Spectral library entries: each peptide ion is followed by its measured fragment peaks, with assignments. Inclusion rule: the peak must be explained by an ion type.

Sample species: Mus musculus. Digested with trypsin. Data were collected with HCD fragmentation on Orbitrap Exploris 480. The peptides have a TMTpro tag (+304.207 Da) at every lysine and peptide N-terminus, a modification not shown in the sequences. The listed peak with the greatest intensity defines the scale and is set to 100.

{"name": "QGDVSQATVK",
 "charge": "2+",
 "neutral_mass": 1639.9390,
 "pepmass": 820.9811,
 "mzs": [305.216, 405.281, 433.276, 451.322, 550.392, 605.325, 651.441, 704.395, 722.478, 791.428, 811.980, 850.538, 919.487, 937.571, 990.528, 1036.639, 1073.563, 1091.574, 1190.648, 1208.684],
 "intensities": [45, 11, 43, 100, 25, 90, 24, 37, 28, 22, 12, 12, 42, 20, 25, 23, 18, 24, 21, 11],
 "label": ["whole tag", "a1", "b1", "y1", "y2", "b3", "y3", "b4", "y4", "b5", "precursor-H2O++", "y5", "b6", "y6", "b7", "y7", "b8-H2O", "b8", "b9", "y9"]}
Assignment confidence: 0.99

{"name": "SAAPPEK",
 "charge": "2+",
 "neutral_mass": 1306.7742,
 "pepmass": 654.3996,
 "mzs": [305.216, 392.249, 435.293, 451.323, 463.287, 506.328, 534.324, 580.367, 631.378, 677.419, 774.473, 845.509, 857.478],
 "intensities": [18, 17, 6, 39, 23, 14, 47, 5, 3, 20, 100, 8, 4],
 "label": ["whole tag", "b1", "a2", "y1", "b2", "a3", "b3", "y2", "b4", "y3", "y4", "y5", "b6"]}
Assignment confidence: 0.99

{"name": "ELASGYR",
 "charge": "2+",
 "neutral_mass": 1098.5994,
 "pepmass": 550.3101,
 "mzs": [136.077, 158.093, 175.120, 305.216, 308.126, 321.158, 378.179, 395.207, 434.260, 464.230, 465.213, 482.240, 519.350, 536.250, 541.306, 547.345, 553.276, 618.383, 649.334, 666.360, 687.406, 705.416, 734.442, 744.427, 762.437],
 "intensities": [71, 38, 100, 18, 5, 11, 14, 11, 40, 6, 16, 7, 7, 7, 8, 33, 15, 27, 6, 52, 5, 15, 4, 9, 33],
 "label": ["Imm-Y", "y1-NH3", "y1", "whole tag", "internal SGY", "y2-NH3", "y3-NH3", "y3", "b1", "y4-H2O", "y4-NH3", "y4", "a2", "y5-NH3", "precursor-H2O++", "b2", "y5", "b3", "y6-NH3", "y6", "b4-H2O", "b4", "a5", "b5-H2O", "b5"]}
Assignment confidence: 0.99

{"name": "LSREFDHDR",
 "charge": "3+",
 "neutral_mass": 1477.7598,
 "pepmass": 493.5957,
 "mzs": [120.082, 158.093, 175.120, 290.148, 305.216, 390.306, 418.301, 427.208, 505.334, 526.792, 542.235, 773.453, 818.349, 1044.458],
 "intensities": [17, 22, 100, 7, 26, 6, 26, 69, 6, 19, 6, 5, 11, 9],
 "label": ["Imm-F", "y1-NH3", "y1", "y2", "whole tag", "a1", "b1", "y3", "b2", "b6++", "y4", "b4-NH3", "y6", "y8-NH3"]}
Assignment confidence: 0.99

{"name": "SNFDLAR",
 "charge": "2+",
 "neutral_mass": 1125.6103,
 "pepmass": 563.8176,
 "mzs": [120.081, 157.109, 158.093, 175.120, 229.131, 246.158, 305.216, 342.216, 359.242, 377.147, 392.249, 457.243, 474.270, 506.293, 621.339, 625.367, 653.361, 718.357, 735.382, 768.389, 881.475],
 "intensities": [23, 3, 16, 100, 15, 9, 6, 5, 98, 7, 9, 6, 5, 24, 6, 5, 10, 4, 4, 78, 16],
 "label": ["Imm-F", "y1-H2O", "y1-NH3", "y1", "y2-NH3", "y2", "whole tag", "y3-NH3", "y3", "internal NFD", "b1", "y4-NH3", "y4", "b2", "y5", "a3", "b3", "y6-NH3", "y6", "b4", "b5"]}
Assignment confidence: 0.99